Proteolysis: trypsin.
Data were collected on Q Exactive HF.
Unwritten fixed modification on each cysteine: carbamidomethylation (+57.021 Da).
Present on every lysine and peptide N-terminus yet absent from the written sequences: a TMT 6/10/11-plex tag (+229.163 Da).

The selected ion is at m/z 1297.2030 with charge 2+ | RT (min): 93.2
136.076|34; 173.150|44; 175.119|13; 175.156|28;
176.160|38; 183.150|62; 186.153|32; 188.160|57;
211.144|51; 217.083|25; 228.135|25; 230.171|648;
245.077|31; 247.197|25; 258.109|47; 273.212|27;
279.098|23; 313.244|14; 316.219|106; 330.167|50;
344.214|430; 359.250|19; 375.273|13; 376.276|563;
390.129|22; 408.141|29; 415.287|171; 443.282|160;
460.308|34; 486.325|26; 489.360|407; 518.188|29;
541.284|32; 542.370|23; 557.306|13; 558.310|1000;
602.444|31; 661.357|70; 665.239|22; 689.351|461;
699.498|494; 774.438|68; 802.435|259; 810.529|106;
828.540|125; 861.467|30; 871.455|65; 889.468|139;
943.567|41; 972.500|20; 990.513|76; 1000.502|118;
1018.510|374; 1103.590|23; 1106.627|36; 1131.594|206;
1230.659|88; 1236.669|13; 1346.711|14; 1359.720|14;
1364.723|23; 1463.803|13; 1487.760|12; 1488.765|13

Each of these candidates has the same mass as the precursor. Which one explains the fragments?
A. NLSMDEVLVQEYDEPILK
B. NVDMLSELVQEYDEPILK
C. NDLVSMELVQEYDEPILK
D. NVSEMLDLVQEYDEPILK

B - NVDMLSELVQEYDEPILK.

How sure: confident, 99%
Annotation: y1 +K 376.276; y2 +L 489.360; y3 +I 602.444; y4 +P 699.498; y5 +E 828.540; y6 +D 943.567; y7 +Y 1106.627; b1 +N 344.214; b2 +V 443.282; b3 +D 558.310; b4 +M 689.351; b5 +L 802.435; b6 +S 889.468; b7 +E 1018.510; b8 +L 1131.594; b9 +V 1230.659; b11 +QE 1487.760; y1-NH3 359.250; y5-H2O 810.529; y9-NH3 1346.711; b3-NH3 541.284; b6-H2O 871.455; b7-H2O 1000.502; a1 316.219; a2 415.287; a4 661.357; a5 774.438; a6 861.467; a7 990.513; internal PI-CO 183.150; internal PI 211.144; internal SE 217.083; internal VQ 228.135; internal DE 245.077; internal QE 258.109; internal YD 279.098; internal LSE 330.167; internal EYD-H2O 390.129; internal EYD 408.141; Imm-Y 136.076; whole tag 230.171; b11 iso1 1488.765